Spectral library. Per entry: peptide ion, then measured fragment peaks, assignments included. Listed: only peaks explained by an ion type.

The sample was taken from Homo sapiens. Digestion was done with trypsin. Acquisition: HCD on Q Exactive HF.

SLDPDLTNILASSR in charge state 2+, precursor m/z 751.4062
173.1293   1000 [a2]
175.1195   624 [y1]
201.1246   918 [b2]
262.1516   208 [y2]
316.1541   299 [b3]
326.1699   256 [int(LDP)]
328.1175   272 [int(DPD)]
349.1830   141 [y3]
420.2264   315 [y4]
533.3074   574 [y5]
541.2672   124 [int(PDLTN)]
585.3063   128 [y11-NH3++]
593.8312   483 [y11++]
641.3226   122 [b6]
646.3768   211 [y6]
760.4417   431 [y7]
861.4736   911 [y8]
974.5530   394 [y9]
1089.5791   211 [y10]
1186.6476   835 [y11]
1301.6567   284 [y12]
Certainty: confident